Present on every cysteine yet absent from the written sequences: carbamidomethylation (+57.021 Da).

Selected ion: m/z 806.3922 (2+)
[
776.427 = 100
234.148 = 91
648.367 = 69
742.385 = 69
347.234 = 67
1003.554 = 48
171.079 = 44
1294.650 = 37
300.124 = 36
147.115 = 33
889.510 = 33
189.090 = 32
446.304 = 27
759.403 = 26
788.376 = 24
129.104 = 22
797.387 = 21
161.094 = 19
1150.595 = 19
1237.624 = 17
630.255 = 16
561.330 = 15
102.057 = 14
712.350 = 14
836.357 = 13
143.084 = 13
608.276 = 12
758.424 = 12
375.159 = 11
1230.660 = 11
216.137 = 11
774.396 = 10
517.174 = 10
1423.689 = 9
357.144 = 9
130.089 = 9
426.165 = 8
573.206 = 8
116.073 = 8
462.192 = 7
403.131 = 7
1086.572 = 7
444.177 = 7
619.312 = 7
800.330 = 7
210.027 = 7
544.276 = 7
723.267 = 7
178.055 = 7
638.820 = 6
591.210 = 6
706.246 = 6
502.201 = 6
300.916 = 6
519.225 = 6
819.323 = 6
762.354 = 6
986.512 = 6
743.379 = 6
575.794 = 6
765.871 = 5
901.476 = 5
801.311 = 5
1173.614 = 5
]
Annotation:
mz,ion
147.115,y1
234.148,y2
347.234,y3
446.304,y4
561.330,y5
648.367,y6
776.427,y7
889.510,y8
1003.554,y9
1150.595,y10
575.794,y10(2+)
1237.624,y11
619.312,y11(2+)
1294.650,y12
1423.689,y13
712.350,y13(2+)
189.090,b2
375.159,b4
462.192,b5
723.267,b7
836.357,b8
129.104,y1-18
130.089,y1-17
216.137,y2-18
759.403,y7-17
638.820,y12-18(2+)
171.079,b2-18
300.124,b3-18
357.144,b4-18
444.177,b5-18
591.210,b6-18
706.246,b7-17
819.323,b8-17
161.094,a2
774.396,parent-64(2+)
797.387,parent-18(2+)
102.057,immonium E
Matches:
  STEGSM(ox)NIQSDVLSK | very high
PTMs: oxidation on M6
Calculated mass: 1610.7458 Da
Precursor mass error: +14.9 ppm
Matched intensity: 76%
Backbone bonds with an ion: 13 of 14
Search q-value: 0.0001
Source protein: Alanine--tRNA ligase (alaS, A0A1D2KAI1)
Location: 442-456
Species: Brochothrix thermosphacta
Measured neutral mass: 1610.770 Da
Order taken from the database: S1-T2

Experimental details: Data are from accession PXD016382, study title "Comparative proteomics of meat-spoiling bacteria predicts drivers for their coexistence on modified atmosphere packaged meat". Sample conditions: material: bacterial cells; medium: meat simulation medium; time: exponential growth phase. Protease for the digest: trypsin. Which instrument and fragmentation? Q Exactive HF-X and HCD.